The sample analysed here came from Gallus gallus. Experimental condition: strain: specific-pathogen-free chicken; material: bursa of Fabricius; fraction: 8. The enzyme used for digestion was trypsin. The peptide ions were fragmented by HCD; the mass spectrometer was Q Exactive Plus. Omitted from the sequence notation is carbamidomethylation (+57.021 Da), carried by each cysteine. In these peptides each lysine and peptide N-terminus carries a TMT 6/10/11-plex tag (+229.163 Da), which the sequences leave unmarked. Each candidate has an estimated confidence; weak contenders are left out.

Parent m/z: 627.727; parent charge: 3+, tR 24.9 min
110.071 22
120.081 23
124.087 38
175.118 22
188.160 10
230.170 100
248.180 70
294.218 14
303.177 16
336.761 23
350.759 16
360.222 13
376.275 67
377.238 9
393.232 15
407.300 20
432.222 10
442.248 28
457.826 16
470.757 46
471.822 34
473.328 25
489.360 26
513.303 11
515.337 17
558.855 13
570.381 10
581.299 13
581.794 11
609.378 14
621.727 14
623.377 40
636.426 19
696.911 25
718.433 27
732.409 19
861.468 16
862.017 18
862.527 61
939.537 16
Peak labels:
m/z 120.08: imm F
m/z 230.17: tag ion
m/z 294.22: b1++
m/z 350.76: b2++
m/z 376.28: y1
m/z 407.30: b3++
m/z 471.82: b4++
m/z 489.36: y2
m/z 515.34: b5++
m/z 558.86: b6++
m/z 621.73: prec-H2O+++
m/z 623.38: b7++
m/z 636.43: y3
m/z 696.91: b8++
m/z 939.54: y6
Peptide: KILESSEFIK
Estimated confidence: 0.99
Calculated monoisotopic mass: 1880.1591 Da | Explained intensity: 44% | Bonds covered: 9 of 9 | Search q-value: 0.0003 | From protein: Ral transcription factor IIi (GTF2I, A0A8V1ALY0) | Location: 929-938 | Organism: Gallus gallus | Stretches of unproven order: none